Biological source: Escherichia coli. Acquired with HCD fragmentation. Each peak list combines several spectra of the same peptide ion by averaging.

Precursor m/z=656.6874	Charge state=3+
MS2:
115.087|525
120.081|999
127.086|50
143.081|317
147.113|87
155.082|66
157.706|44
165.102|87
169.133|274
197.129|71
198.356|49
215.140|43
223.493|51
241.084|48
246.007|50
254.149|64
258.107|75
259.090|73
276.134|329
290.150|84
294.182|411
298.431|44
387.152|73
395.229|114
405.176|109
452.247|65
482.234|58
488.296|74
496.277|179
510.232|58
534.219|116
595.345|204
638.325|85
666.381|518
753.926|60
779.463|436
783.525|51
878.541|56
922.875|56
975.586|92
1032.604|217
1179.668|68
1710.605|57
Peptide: (+43.01)-VFQEEIFGPVLAVTTFK (0.99)
Share of listed intensity explained: 87%
Backbone bonds with an ion: 13 of 16
Source protein: Aldehyde dehydrogenase B (aldB, P37685)
Protein's organism: Escherichia coli
Fragment ions:
147.11 → y1
294.18 → y2
395.23 → y3
496.28 → y4
595.35 → y5
666.38 → y6
779.46 → y7
878.54 → y8
975.59 → y9
488.30 → y9++
1032.60 → y10
1179.67 → y11
143.08 → b1
290.15 → b2
115.09 → a1
127.09 → internal GP-CO
155.08 → internal GP
169.13 → internal PV-CO
197.13 → internal PV
241.08 → internal EE-H2O
254.15 → internal GPV
258.11 → internal QE
259.09 → internal EE
276.13 → internal FQ
387.15 → internal QEE
405.18 → internal FQE
534.22 → internal FQEE
120.08 → immonium F